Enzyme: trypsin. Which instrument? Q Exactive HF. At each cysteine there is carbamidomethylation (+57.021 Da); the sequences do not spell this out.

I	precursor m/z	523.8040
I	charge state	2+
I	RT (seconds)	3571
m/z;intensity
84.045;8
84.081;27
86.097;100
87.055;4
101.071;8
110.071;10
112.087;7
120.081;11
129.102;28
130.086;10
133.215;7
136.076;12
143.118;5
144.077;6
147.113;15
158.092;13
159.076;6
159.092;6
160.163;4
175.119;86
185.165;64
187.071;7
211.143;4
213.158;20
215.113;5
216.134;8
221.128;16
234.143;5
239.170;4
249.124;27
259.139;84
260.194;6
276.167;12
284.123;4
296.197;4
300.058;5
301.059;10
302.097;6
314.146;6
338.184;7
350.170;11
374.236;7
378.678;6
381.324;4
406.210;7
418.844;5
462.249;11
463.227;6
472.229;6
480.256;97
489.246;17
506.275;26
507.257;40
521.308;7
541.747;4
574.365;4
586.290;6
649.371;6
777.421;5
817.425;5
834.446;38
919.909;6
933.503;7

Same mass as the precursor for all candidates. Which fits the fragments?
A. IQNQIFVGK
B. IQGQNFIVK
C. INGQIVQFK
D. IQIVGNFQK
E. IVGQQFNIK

Option E. b and y ions matched to peaks: 2 for A, 2 for B, 3 for C, 2 for D and 9 for E.

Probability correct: 0.99
Annotated peaks: immonium Q-NH3 84.045, immonium K-NH3 84.081, immonium L/I 86.097, immonium N 87.055, immonium Q 101.071, immonium F 120.081, y1-H2O 129.102, y1-NH3 130.086, y1 147.113, a2 185.165, b2 213.158, y2 260.194, int GQQ 314.146, y3 374.236, y4 521.308, y5 649.371, y6 777.421, y7-NH3 817.425, y7 834.446, y8 933.503